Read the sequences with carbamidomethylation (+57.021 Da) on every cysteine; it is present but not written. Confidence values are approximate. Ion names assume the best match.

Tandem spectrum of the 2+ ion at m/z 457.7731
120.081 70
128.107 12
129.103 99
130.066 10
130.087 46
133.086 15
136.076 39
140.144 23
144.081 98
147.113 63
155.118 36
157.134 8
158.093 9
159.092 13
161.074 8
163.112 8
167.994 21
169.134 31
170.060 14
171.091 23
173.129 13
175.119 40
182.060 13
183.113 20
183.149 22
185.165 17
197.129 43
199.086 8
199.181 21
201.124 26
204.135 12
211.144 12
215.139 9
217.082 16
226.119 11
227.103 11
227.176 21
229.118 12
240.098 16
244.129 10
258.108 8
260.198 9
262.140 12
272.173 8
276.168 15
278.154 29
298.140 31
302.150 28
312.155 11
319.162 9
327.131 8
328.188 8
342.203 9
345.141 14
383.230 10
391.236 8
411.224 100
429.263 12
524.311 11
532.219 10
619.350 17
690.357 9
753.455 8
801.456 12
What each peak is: y1 +K (147.113); y2 +M (278.154); y3 +I (391.236); y5 +DL (619.350); b2 +(+26.02)-IG (197.129); b4 +VD (411.224); b5 +L (524.311); y1-H2O (129.103); y1-NH3 (130.087); a2 (169.134); a4 (383.230); VDL internal (328.188); DLI internal (342.203)
Best match: (+26.02)-IGVDLIMK
Certainty: moderate, 75%
Other candidates: something unlisted [very low, 25%]

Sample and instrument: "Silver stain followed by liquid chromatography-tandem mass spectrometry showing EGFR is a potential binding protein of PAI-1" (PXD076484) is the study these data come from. Material from Homo sapiens was analysed. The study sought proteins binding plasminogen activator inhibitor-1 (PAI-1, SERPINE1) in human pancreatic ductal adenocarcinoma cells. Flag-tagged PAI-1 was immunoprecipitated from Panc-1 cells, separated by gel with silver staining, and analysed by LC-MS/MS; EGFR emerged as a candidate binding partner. Sample details: strain: Panc-1; material: pancreatic ductal adenocarcinoma cells; treatment: pull-down with bait Flag-PAI-1; extract: anti-Flag immunoprecipitate. Enzyme used for proteolysis: trypsin. Tandem mass spectra were obtained on Q Exactive Plus by means of HCD fragmentation.